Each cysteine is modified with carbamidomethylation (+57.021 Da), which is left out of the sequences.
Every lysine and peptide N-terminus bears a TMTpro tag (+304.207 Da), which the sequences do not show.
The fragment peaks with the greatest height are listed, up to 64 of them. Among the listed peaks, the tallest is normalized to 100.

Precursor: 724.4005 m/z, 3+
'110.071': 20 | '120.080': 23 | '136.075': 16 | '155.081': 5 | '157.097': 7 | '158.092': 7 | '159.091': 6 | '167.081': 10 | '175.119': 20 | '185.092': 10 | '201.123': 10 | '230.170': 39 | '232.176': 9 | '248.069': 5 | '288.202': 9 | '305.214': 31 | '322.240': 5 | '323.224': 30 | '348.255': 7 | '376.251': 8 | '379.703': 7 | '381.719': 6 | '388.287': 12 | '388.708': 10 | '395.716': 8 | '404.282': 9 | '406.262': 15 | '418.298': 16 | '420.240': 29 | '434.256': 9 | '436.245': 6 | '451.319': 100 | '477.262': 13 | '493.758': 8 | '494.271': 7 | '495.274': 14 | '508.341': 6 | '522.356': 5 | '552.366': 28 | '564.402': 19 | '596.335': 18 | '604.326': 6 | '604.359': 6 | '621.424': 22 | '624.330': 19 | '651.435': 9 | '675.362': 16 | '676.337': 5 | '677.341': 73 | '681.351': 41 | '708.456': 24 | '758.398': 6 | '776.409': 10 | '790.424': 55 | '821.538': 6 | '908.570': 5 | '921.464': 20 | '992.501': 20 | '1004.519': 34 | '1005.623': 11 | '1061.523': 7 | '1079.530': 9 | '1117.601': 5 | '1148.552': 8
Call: EQDIMASSPSLSGIK
Posterior probability: 0.99
Formula: C81[13C]14H161N19[15N]4O31S | Theoretical neutral mass: 2170.1801 Da | Precursor mass error: -0.2 ppm | Bonds covered: 13 of 14 | Protein: DNA primase large subunit (Prim2, P33610) | Location: 163-177 | Order not fixed by the main ion series: Q2-D3
Identified fragments: 305.214 [intact tag], 406.262 [a1], 434.256 [b1], 451.319 [y1], 564.402 [y2], 621.424 [y3], 677.341 [b3], 708.456 [y4], 790.424 [b4], 821.538 [y5], 908.570 [y6], 921.464 [b5], 992.501 [b6], 1005.623 [y7], 1061.523 [b7-H2O], 1079.530 [b7], 1148.552 [b8-H2O]

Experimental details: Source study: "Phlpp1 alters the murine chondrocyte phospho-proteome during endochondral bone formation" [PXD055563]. organism=Mus musculus. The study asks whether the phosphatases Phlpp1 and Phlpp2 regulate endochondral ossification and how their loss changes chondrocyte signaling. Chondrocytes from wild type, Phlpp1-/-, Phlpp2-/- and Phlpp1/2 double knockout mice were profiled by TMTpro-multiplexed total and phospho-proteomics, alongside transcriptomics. Cell lysis in SDS/TEAB, S-trap trypsin digestion, TMTpro labelling, basic pH fractionation into 12 concatenated fractions; part analysed as total proteome, rest Fe-NTA phosphopeptide enriched; nanoLC C18 120 min gradient, Orbitrap Eclipse DDA. Experimental condition: material: chondrocytes; extract: total protein (unenriched); fraction: 03. Enzyme: trypsin.